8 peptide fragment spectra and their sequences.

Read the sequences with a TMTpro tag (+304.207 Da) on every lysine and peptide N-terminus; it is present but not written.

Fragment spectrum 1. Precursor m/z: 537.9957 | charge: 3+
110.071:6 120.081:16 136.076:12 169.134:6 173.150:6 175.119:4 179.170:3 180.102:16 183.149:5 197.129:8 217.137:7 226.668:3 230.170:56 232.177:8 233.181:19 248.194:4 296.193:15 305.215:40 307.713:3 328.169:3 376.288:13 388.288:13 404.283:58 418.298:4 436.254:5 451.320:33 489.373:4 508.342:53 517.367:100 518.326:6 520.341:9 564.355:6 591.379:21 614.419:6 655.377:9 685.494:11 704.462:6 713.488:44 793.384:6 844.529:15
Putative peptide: VIPVMLM(+15.99)GK
How sure: secure, 99%
Calculated monoisotopic mass: 1610.9749 Da
Intensity explained: 65%
Protein: Adenosine 3'-phospho 5'-phosphosulfate transporter 1 (SLC35B2, Q8TB61)
Protein positions: 220-228
Order taken from the database: none
Marked peaks:
| m/z | ion |
|---|---|
| 169.134 | internal-PV-CO |
| 197.129 | internal-PV |
| 305.215 | intact tag |
| 328.169 | internal-PVM |
| 376.288 | a1 |
| 404.283 | b1 |
| 451.320 | y1 |
| 489.373 | a2 |
| 508.342 | y2 |
| 517.367 | b2 |
| 591.379 | y3-CH4SO |
| 614.419 | b3 |
| 655.377 | y3 |
| 685.494 | a4 |
| 704.462 | y4-CH4SO |
| 713.488 | b4 |
| 844.529 | b5 |

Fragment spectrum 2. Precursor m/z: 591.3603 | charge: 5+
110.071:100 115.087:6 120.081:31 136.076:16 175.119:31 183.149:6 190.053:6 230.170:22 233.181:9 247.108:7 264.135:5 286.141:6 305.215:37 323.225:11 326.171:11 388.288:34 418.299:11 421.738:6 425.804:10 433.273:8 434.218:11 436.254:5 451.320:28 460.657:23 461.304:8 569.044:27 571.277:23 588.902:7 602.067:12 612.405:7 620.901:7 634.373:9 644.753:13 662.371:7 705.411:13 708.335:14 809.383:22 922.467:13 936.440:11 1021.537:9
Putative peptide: LKPKPIDVQVITHHMQR
How sure: secure, 99%
Calculated monoisotopic mass: 2951.7677 Da
Intensity explained: 58%
Protein: Actin-related protein 3 (ACTR3, P61158)
Protein positions: 358-374
Order taken from the database: P3-K4, P5-D7, M15-Q16
Marked peaks:
| m/z | ion |
|---|---|
| 110.071 | imm. H |
| 175.119 | y1 |
| 286.141 | y4²⁺ |
| 305.215 | intact tag |
| 326.171 | internal-PID |
| 418.299 | b1 |
| 425.804 | b2²⁺ |
| 434.218 | y3 |
| 460.657 | b4³⁺ |
| 569.044 | b7³⁺ |
| 571.277 | y4 |
| 602.067 | b8³⁺ |
| 644.753 | b9³⁺ |
| 708.335 | y5 |
| 809.383 | y6 |
| 922.467 | y7 |
| 1021.537 | y8 |

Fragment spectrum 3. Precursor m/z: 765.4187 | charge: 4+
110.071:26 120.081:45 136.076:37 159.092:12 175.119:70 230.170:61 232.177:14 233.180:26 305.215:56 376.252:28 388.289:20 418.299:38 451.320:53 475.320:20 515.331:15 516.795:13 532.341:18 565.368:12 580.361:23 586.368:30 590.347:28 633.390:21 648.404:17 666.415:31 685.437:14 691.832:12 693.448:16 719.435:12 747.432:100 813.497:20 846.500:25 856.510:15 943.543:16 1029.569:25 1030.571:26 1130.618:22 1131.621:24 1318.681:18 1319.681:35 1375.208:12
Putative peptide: AVDSSSMREDLFKQYIEK
How sure: probable, 90%
Calculated monoisotopic mass: 3057.6627 Da
Intensity explained: 30%
Protein: Transcription elongation regulator 1 (TCERG1, O14776)
Protein positions: 829-846
Order taken from the database: S4-D10, L11-Q14
Marked peaks:
| m/z | ion |
|---|---|
| 120.081 | imm. F |
| 136.076 | imm. Y |
| 305.215 | intact tag |
| 376.252 | b1 |
| 451.320 | y1 |
| 475.320 | b2 |
| 580.361 | y2 |
| 590.347 | b3 |
| 691.832 | b10²⁺ |
| 693.448 | y3 |
| 856.510 | y4 |

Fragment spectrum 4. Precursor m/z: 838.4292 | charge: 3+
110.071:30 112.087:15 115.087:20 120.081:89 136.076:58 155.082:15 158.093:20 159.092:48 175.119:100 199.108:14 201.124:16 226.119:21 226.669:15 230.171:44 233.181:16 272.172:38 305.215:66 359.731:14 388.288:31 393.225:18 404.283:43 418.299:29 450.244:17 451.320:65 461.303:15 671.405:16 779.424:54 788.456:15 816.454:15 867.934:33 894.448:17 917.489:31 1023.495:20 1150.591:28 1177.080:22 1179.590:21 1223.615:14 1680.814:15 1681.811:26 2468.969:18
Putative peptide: LSGRDPSSWTVEDVMQFVR
How sure: probable, 90%
Calculated monoisotopic mass: 2512.2705 Da
Intensity explained: 48%
Protein: Polycomb protein SCMH1 (SCMH1, Q96GD3)
Protein positions: 585-603
Order taken from the database: S2-R4, P6-W9, T10-V11, V14-V18
Marked peaks:
| m/z | ion |
|---|---|
| 112.087 | imm. R-NH3 |
| 120.081 | imm. F |
| 158.093 | y1-NH3 |
| 159.092 | imm. W |
| 175.119 | y1 |
| 305.215 | intact tag |
| 359.731 | b4²⁺ |
| 418.299 | b1 |
| 779.424 | y6 |
| 816.454 | b5-NH3 |
| 867.934 | b13²⁺ |
| 894.448 | y7 |
| 1023.495 | y8 |
| 1223.615 | y10 |
| 1680.814 | y14 |
| 1681.811 | y14+i |

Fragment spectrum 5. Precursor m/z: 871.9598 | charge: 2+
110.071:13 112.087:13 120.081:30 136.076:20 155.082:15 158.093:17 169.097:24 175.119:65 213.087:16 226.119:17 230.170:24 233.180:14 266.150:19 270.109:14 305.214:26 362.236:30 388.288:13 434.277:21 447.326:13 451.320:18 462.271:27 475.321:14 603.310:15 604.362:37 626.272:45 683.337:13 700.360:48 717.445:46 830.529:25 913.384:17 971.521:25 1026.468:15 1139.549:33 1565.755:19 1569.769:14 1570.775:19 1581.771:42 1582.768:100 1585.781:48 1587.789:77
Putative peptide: GLELIASENFCSR
How sure: secure, 99%
Calculated monoisotopic mass: 1741.8994 Da
Intensity explained: 39%
Protein: Serine hydroxymethyltransferase, mitochondrial (SHMT2, P34897)
Protein positions: 70-82
Order taken from the database: A6-E8, N9-S12
Marked peaks:
| m/z | ion |
|---|---|
| 112.087 | imm. R-NH3 |
| 120.081 | imm. F |
| 158.093 | y1-NH3 |
| 175.119 | y1 |
| 305.214 | intact tag |
| 362.236 | b1 |
| 447.326 | a2 |
| 475.321 | b2 |
| 604.362 | b3 |
| 626.272 | y5 |
| 717.445 | b4 |
| 830.529 | b5 |
| 913.384 | y8 |
| 1026.468 | y9 |
| 1139.549 | y10 |

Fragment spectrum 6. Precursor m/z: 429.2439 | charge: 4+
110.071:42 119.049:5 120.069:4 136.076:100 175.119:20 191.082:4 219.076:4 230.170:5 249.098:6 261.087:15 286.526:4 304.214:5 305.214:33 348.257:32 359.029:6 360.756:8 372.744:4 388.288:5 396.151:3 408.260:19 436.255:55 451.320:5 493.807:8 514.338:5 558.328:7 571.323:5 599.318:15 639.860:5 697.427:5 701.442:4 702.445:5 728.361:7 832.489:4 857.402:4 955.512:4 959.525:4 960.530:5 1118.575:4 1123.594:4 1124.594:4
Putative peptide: MYEEHLKR
How sure: secure, 99%
Calculated monoisotopic mass: 1712.9529 Da
Intensity explained: 71%
Protein: Enhancer of rudimentary homolog (ERH, P84090)
Protein positions: 35-42
Order taken from the database: none
Marked peaks:
| m/z | ion |
|---|---|
| 110.071 | imm. H |
| 136.076 | imm. Y |
| 175.119 | y1 |
| 286.526 | y4³⁺ |
| 304.214 | y2²⁺ |
| 305.214 | intact tag |
| 360.756 | y3²⁺ |
| 396.151 | internal-EEH |
| 408.260 | a1 |
| 436.255 | b1 |
| 493.807 | y5²⁺ |
| 558.328 | y6²⁺ |
| 571.323 | a2 |
| 599.318 | b2 |
| 639.860 | y7²⁺ |
| 728.361 | b3 |
| 857.402 | b4 |

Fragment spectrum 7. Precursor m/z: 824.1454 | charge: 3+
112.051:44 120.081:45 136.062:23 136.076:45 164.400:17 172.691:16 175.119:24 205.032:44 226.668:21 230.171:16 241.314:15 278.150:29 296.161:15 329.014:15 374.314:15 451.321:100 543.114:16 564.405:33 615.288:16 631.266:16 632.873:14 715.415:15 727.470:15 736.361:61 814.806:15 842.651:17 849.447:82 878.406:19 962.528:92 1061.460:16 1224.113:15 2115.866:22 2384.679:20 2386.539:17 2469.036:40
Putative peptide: QMGDLLPPTIYIPYLK
How sure: probable, 90%
Calculated monoisotopic mass: 2469.4202 Da
Intensity explained: 46%
Protein: Nuclear pore complex protein Nup205 (NUP205, Q92621)
Protein positions: 500-515
Order taken from the database: Q1-D4, P7-P13
Marked peaks:
| m/z | ion |
|---|---|
| 136.076 | imm. Y |
| 278.150 | internal-PPT-H2O |
| 296.161 | internal-PPT |
| 451.321 | y1 |
| 564.405 | y2 |
| 727.470 | y3 |
| 736.361 | b4 |
| 849.447 | b5 |
| 962.528 | b6 |

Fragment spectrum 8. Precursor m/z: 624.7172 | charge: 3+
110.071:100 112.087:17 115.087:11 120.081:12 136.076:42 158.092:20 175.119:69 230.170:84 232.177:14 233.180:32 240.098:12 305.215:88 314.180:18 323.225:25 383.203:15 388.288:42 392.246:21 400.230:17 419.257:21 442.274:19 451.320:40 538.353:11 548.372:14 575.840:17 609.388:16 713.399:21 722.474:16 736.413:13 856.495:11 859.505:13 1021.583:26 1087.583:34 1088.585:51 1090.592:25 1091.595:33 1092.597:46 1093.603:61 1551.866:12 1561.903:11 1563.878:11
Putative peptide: NKPSDLGTK
How sure: probable, 90%
Calculated monoisotopic mass: 1871.1298 Da
Intensity explained: 19%
Protein: Stress-induced-phosphoprotein 1 (STIP1, P31948)
Protein positions: 161-169
Order taken from the database: P3-D5, G7-T8
Marked peaks:
| m/z | ion |
|---|---|
| 305.215 | intact tag |
| 419.257 | b1 |
| 451.320 | y1 |
| 575.840 | b5²⁺ |
| 609.388 | y3 |
| 722.474 | y4 |
| 1021.583 | y7 |

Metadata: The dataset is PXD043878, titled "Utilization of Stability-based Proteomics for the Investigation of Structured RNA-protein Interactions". Material from Homo sapiens was analysed. Experimental condition: strain: LNCaP; material: nuclear lysate. The sample was digested using trypsin. Acquisition: HCD on Orbitrap Exploris 480.